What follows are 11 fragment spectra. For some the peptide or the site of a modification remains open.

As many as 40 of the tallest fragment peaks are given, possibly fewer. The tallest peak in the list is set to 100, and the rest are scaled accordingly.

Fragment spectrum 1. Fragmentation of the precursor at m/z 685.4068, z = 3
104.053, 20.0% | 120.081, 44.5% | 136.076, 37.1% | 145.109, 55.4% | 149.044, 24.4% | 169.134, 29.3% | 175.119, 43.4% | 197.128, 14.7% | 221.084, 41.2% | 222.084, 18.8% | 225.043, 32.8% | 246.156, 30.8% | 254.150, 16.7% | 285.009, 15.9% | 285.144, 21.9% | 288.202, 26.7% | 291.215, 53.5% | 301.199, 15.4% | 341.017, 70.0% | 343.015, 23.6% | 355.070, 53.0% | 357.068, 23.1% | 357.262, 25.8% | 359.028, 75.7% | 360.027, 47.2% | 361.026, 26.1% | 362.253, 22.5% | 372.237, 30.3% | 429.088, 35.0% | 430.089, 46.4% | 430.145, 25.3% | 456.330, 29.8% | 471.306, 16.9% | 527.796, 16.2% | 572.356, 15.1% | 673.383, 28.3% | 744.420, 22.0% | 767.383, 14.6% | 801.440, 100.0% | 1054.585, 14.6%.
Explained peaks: -
Match: none found

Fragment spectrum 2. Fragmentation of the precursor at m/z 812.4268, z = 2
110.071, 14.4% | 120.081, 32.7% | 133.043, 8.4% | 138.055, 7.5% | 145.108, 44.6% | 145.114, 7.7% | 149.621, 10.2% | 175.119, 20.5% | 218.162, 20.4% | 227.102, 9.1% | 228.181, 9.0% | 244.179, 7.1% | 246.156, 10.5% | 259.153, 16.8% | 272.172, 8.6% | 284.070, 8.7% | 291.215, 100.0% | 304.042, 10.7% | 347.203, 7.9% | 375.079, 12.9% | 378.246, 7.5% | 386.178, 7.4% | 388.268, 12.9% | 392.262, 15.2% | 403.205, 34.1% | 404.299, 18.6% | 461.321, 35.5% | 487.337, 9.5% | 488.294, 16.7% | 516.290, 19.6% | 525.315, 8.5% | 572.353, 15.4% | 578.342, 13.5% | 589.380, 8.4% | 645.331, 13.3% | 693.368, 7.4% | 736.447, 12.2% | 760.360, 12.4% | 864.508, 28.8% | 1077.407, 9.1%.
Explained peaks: -
Match: none found

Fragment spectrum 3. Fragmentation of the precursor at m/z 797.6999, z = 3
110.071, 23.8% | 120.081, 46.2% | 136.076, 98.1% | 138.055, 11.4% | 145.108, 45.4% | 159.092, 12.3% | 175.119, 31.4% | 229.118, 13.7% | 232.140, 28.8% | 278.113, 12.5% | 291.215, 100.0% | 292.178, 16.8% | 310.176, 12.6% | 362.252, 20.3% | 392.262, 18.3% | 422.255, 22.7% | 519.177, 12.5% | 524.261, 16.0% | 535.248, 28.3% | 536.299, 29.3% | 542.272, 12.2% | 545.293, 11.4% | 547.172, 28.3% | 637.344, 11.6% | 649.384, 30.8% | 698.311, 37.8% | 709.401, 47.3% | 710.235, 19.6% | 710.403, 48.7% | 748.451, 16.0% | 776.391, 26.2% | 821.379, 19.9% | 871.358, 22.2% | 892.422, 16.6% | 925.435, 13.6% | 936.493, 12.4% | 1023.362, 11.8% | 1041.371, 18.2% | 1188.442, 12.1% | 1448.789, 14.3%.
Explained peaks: 291.22: y1, 136.08: immonium Y, 120.08: immonium F, 145.11: cleaved tag, 776.39: y6, 871.36: b6, 392.26: y2
Match: [iTRAQ4plex]-GYFDEDMNSILADPGDDTK[iTRAQ4plex] - 0.50

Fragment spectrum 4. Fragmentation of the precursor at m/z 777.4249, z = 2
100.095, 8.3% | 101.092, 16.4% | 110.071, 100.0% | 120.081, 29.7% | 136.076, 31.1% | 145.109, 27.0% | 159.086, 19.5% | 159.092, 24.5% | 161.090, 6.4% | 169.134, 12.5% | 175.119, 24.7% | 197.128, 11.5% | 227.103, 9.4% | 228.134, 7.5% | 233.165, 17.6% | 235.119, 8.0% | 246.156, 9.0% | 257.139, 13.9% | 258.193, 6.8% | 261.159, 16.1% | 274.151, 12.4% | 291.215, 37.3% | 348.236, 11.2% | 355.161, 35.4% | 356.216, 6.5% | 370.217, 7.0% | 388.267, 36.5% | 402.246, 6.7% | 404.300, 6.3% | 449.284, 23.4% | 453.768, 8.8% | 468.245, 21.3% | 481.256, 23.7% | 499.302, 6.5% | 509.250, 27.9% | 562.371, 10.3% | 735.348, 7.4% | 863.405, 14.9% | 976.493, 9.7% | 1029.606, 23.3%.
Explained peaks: -
Match: unknown

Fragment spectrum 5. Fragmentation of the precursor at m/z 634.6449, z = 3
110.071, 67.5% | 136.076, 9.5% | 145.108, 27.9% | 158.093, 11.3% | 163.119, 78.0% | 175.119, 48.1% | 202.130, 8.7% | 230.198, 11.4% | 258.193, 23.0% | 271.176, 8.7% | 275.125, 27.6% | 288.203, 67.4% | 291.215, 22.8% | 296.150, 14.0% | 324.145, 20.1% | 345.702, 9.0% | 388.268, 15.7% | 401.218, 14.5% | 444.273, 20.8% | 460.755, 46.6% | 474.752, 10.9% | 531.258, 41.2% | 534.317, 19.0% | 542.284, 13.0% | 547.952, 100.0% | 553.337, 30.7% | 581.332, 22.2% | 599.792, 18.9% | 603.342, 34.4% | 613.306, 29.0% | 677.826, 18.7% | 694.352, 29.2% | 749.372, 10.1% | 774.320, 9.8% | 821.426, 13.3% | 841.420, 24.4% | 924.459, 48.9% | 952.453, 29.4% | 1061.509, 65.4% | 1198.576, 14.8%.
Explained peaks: -
Match: no peptide assigned

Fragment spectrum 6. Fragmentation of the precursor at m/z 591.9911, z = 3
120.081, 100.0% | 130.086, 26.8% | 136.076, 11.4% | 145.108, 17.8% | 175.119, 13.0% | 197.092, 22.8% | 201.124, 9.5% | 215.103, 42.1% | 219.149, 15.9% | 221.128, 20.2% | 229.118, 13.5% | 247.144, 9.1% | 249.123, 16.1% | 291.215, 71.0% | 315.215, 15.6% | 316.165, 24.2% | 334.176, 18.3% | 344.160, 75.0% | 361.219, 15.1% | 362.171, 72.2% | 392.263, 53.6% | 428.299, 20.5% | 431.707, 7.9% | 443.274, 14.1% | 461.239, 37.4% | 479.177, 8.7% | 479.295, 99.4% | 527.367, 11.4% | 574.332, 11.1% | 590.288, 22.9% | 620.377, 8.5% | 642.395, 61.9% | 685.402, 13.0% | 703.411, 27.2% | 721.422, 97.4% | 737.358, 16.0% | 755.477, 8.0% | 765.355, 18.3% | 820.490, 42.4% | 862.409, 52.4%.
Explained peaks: -
Match: unidentified

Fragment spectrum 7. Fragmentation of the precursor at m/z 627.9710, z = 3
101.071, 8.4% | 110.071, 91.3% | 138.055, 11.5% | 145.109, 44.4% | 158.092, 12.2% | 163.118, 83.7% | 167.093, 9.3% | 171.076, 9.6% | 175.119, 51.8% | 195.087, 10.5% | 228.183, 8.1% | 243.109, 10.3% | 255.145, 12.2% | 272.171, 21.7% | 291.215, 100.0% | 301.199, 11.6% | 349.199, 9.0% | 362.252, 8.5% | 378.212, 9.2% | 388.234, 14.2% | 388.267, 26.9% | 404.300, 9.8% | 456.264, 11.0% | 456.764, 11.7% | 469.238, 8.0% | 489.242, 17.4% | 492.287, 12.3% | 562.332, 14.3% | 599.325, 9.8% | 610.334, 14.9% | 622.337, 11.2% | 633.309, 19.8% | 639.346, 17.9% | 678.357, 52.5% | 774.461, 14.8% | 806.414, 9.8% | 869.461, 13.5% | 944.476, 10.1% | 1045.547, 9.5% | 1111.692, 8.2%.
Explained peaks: -
Match: none found

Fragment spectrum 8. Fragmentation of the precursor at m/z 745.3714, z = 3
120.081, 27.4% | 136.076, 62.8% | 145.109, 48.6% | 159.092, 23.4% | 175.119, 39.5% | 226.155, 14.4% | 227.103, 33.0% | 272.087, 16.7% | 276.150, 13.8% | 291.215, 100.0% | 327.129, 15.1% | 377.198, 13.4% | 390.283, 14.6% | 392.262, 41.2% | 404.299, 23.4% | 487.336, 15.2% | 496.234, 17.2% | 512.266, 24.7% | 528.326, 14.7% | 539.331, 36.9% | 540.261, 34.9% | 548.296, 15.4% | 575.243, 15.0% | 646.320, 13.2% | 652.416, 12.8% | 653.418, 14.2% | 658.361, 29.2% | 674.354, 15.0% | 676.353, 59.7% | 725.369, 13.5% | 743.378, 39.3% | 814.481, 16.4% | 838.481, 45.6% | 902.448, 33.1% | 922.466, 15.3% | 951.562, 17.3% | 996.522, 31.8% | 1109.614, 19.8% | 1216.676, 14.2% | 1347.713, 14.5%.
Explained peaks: -
Match: unknown

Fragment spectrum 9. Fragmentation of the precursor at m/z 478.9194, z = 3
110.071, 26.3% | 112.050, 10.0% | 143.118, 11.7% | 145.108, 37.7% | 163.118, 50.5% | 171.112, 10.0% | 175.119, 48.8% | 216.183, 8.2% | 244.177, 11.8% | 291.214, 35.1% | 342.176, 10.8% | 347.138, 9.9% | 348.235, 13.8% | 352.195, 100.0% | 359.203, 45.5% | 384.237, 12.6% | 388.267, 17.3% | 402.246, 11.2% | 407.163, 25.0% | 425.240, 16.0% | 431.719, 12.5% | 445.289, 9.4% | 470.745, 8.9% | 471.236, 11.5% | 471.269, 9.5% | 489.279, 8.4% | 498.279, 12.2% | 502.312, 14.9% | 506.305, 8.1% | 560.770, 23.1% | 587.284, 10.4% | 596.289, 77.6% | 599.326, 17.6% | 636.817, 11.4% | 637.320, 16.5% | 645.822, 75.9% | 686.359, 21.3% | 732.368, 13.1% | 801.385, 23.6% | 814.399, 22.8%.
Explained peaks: 596.29: y12(2+), 175.12: y1, 359.20: b2, 145.11: cleaved tag, 244.18: b1, 587.28: y5-17, 216.18: a1
Match: [iTRAQ4plex]-VDSIASGGEGRSR - 0.25

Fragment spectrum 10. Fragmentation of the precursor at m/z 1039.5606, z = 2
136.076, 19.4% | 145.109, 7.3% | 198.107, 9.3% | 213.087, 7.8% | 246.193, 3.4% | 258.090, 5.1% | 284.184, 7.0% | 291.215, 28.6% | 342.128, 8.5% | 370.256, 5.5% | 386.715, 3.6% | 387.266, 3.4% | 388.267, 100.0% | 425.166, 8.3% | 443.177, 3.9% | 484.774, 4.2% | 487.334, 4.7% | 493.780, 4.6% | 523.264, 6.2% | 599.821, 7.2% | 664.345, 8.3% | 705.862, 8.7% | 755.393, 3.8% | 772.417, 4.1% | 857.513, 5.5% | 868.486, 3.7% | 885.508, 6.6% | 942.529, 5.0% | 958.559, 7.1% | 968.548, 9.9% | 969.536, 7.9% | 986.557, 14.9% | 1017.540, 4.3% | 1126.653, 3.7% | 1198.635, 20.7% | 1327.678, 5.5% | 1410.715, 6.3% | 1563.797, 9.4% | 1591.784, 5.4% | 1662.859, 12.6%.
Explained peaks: -
Match: not identified

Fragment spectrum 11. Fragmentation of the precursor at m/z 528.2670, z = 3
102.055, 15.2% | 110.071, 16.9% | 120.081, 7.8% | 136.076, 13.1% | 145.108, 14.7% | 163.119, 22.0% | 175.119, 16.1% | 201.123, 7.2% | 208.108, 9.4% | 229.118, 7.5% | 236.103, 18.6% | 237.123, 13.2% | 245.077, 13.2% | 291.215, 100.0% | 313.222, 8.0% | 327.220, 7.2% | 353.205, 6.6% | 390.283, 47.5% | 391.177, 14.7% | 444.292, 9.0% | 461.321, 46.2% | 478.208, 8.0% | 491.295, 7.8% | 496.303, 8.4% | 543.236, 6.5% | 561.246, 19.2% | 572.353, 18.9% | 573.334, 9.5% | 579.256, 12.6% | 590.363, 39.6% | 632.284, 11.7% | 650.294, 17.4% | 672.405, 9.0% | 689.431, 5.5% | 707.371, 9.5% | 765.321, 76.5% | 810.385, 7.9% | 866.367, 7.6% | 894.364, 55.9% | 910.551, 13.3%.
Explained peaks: 291.22: y1, 894.36: b6, 590.36: y4, 572.35: y4-18, 110.07: immonium H, 145.11: cleaved tag, 573.33: y4-17, 672.41: y5-17, 120.08: immonium F, 689.43: y5
Match: [iTRAQ4plex]-HMSFC[Carbamidomethyl]SVAIDK[iTRAQ4plex] - 0.25

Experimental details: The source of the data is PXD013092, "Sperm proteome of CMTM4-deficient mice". The sample analysed here came from Mus musculus. Sample conditions: material: sperm; itraq mix: Cmtm4 knockout and wild type. The peptides result from digestion with trypsin. The measurements were made on Q Exactive.